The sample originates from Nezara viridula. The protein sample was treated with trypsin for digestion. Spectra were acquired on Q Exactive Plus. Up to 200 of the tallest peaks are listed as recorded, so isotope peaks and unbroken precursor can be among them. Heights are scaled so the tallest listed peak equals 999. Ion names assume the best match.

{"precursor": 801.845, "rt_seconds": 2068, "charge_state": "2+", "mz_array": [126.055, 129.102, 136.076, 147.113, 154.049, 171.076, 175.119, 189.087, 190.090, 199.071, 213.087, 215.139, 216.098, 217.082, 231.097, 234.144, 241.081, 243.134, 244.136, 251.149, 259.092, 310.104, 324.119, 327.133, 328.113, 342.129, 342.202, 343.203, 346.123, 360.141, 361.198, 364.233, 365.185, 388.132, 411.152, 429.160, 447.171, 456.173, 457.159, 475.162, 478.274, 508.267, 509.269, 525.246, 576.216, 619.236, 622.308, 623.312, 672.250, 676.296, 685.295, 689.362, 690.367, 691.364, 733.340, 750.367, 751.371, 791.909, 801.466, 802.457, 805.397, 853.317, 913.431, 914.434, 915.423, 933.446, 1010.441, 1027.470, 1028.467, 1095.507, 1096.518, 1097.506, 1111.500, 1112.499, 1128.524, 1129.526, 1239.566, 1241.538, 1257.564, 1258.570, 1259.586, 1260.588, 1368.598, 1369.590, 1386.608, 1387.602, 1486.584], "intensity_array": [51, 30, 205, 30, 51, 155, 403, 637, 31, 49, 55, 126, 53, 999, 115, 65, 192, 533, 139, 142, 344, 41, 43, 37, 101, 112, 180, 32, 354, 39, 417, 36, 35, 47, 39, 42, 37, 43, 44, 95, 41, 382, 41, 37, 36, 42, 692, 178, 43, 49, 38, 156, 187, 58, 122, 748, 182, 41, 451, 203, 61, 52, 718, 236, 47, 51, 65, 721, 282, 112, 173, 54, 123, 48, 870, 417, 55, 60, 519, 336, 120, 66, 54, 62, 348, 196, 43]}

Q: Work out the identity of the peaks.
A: 175.119 -> y1 +R, 361.198 -> y2 +W, 508.267 -> y3 +F, 622.308 -> y4 +N, 750.367 -> y5 +Q, 913.431 -> y6 +Y, 1027.470 -> y7 +N, 1128.524 -> y8 +T, 1257.564 -> y9 +E, 1386.608 -> y10 +E, 217.082 -> b2 +SE, 346.123 -> b3 +E, 475.162 -> b4 +E, 576.216 -> b5 +T, 853.317 -> b7 +NY, 733.340 -> y5-NH3, 1010.441 -> y7-NH3, 1111.500 -> y8-NH3, 1368.598 -> y10-H2O, 1369.590 -> y10-NH3, 685.295 -> y10-NH3++, 199.071 -> b2-H2O, 328.113 -> b3-H2O, 457.159 -> b4-H2O, 672.250 -> b6-H2O, 189.087 -> a2, 447.171 -> a4, 213.087 -> int(ET-H2O), 216.098 -> int(TN), 231.097 -> int(ET), 241.081 -> int(EE-H2O), 259.092 -> int(EE), 342.129 -> int(EET-H2O), 360.141 -> int(EET), 388.132 -> int(EEE), 136.076 -> immonium Y, 190.090 -> a2 M+1, 509.269 -> y3 M+1, 623.312 -> y4 M+1, 751.371 -> y5 M+1, 914.434 -> y6 M+1, 1028.467 -> y7 M+1, 1112.499 -> y8-NH3 M+1, 1129.526 -> y8 M+1, 1387.602 -> y10 M+1

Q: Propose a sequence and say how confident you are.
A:
  SEEETNYQNFWR, 0.99
Apparently also in the isolation window: LEVYYQDPNLMSK [z=2] - 147.113 -> y1, 234.144 -> y2, 243.134 -> b2, 342.202 -> b3, 365.185 -> y3, 689.362 -> y6, 1095.507 -> y9, 1258.570 -> y10